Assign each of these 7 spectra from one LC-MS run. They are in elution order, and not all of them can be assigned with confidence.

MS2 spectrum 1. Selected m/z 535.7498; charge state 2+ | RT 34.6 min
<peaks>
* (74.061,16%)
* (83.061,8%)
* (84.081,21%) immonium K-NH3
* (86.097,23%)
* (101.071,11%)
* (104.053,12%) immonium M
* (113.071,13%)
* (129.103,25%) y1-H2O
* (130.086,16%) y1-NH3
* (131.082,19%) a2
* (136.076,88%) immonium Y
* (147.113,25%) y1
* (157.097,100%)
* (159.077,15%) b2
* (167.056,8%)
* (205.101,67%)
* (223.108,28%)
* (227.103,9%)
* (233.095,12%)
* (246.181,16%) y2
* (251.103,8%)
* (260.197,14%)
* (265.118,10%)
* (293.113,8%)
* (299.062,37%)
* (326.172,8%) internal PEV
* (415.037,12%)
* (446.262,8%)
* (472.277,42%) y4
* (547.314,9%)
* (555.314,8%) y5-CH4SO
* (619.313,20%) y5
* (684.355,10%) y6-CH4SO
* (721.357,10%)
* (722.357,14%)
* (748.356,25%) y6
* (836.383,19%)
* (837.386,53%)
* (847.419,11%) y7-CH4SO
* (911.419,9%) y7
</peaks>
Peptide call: ASYEM(+15.99)PEVK selected as M+1 (prob. 99%)
Protein match: Beta-galactosidase (PBR_1723, D8DW02)
Protein's organism: Segatella baroniae
Order taken from the database: A1-S2, P6-E7

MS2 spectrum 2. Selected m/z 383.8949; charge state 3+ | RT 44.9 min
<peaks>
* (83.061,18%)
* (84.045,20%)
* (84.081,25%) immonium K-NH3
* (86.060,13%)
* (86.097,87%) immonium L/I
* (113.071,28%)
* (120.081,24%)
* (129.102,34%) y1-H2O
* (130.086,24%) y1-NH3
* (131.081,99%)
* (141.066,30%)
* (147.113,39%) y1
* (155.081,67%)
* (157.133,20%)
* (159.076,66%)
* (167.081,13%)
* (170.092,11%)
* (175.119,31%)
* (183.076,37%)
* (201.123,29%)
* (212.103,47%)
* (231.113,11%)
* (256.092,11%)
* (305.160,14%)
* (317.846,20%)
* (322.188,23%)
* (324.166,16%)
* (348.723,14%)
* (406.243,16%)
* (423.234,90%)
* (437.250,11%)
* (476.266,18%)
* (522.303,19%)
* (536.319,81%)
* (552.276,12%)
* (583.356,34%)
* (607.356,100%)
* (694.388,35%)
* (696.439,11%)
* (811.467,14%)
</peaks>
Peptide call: IGYKDNLVVK selected as M+1 (prob. 55%)

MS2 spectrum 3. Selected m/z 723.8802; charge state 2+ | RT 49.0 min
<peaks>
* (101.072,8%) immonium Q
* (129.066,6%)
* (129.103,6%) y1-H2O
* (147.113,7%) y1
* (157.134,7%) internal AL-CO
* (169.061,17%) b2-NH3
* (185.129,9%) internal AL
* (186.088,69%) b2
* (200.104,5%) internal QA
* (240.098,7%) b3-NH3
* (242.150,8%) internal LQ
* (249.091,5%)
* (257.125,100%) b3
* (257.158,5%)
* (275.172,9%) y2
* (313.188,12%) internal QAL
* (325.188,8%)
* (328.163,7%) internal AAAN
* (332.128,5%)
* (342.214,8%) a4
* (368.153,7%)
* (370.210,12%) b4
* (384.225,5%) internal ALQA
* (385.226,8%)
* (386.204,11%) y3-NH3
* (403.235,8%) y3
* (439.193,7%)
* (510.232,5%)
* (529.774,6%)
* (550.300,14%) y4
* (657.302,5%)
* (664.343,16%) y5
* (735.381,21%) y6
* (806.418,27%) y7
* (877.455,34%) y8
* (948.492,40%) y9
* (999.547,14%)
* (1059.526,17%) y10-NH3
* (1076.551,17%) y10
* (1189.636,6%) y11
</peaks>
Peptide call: GQALQAAAANFQQK selected as M+1 (prob. 99%)
Protein match: Putative lipoprotein (PBR_1047, D8DSW6)
Protein's organism: Segatella baroniae
Order taken from the database: G1-Q2

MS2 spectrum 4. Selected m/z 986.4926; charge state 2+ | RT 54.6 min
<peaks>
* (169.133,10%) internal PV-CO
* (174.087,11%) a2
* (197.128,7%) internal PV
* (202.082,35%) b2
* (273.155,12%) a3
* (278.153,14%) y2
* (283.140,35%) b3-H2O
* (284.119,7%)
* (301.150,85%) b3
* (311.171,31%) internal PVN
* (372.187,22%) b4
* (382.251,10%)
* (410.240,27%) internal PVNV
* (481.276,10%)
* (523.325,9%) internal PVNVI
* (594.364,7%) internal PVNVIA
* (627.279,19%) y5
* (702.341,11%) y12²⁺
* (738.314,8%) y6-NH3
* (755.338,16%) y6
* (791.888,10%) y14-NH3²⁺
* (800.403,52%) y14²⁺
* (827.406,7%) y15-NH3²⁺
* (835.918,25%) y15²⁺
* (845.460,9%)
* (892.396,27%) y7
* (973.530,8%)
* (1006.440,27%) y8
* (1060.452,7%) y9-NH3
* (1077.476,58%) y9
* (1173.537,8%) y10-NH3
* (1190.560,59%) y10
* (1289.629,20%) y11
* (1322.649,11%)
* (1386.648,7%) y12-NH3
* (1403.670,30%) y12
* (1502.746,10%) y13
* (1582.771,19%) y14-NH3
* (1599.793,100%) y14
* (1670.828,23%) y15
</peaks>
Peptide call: NSVAPVNVIANHQGYEMK selected as M+1 (prob. 99%)
Protein match: Small heat shock protein (hsp20, D8DUD3)
Protein's organism: Segatella baroniae
Order taken from the database: N1-S2, G14-E16, M17-K18

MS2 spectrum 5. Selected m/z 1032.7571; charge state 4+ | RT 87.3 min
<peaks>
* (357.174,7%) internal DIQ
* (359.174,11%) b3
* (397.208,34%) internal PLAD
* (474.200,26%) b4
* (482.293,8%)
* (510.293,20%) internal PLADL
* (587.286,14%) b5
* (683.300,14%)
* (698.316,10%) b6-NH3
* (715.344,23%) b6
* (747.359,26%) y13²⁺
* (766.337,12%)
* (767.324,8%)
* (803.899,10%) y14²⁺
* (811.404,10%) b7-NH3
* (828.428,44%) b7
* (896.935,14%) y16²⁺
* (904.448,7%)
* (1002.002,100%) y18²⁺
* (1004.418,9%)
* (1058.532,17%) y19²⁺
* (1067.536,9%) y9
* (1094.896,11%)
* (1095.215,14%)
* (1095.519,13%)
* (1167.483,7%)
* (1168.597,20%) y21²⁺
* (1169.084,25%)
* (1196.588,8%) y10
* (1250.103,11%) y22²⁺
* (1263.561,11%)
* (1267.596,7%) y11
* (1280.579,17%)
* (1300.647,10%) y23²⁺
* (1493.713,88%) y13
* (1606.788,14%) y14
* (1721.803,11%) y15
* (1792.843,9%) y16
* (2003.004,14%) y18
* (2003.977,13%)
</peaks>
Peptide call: NMLDIQIP(+15.99)LDNNETYGYLPLADLPEAEYNAEKDVTK selected as M+2 (prob. 90%)
Protein match: Uncharacterized protein (PBR_2624, D8DYX9)
Protein's organism: Segatella baroniae
Order taken from the database: N1-L3, P8-E13, G16-Y17, P19-L20, P24-E25, Y28-K36

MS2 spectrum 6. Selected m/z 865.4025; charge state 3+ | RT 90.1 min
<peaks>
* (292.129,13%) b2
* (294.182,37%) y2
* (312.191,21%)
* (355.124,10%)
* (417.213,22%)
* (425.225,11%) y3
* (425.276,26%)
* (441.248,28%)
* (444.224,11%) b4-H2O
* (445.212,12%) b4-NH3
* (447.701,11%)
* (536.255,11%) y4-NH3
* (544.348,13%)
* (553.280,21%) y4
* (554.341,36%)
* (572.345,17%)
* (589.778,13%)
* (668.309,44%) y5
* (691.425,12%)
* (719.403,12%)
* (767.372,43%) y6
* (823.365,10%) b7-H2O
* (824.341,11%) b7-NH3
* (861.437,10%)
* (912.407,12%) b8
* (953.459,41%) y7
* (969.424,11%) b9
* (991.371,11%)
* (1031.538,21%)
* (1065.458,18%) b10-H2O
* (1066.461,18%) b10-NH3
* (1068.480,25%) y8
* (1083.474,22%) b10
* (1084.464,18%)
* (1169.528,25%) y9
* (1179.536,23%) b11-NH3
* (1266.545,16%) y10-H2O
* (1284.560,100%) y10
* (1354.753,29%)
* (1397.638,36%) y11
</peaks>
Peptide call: QYGIYDTAGNLIDTDWVDQMFK selected as M+1 (prob. 99%)
Protein match: TonB-dependent receptor, plug (PBR_0181, D8DZX4)
Protein's organism: Segatella baroniae
Order taken from the database: Q1-Y2, G3-A8, F21-K22

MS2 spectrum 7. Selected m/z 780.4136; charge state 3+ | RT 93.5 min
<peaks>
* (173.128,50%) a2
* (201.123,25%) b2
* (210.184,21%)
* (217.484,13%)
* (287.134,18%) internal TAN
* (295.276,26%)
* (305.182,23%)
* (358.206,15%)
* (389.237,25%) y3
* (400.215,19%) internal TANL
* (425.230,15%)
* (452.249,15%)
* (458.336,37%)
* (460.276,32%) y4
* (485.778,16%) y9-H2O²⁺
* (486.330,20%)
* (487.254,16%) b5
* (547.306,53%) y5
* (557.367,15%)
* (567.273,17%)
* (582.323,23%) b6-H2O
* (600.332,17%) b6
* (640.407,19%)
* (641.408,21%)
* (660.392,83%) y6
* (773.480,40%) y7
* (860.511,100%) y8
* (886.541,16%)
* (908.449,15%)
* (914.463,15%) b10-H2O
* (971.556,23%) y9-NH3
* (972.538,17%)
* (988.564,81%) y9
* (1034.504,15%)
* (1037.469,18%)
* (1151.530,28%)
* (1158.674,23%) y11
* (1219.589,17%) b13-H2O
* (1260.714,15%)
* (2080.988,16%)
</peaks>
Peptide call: TVTANLSSGTFTGLQSILSALEK selected as M+1 (prob. 90%)
Protein match: Pectate lyase/Amb allergen (PBR_2104, D8DY66)
Protein's organism: Segatella baroniae
Order taken from the database: T1-V2, T3-N5, S7-T12, G13-L14, L21-K23

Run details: Sample source (organism): Segatella baroniae B14. enzyme=trypsin. Recorded with HCD fragmentation (instrument: Q Exactive HF).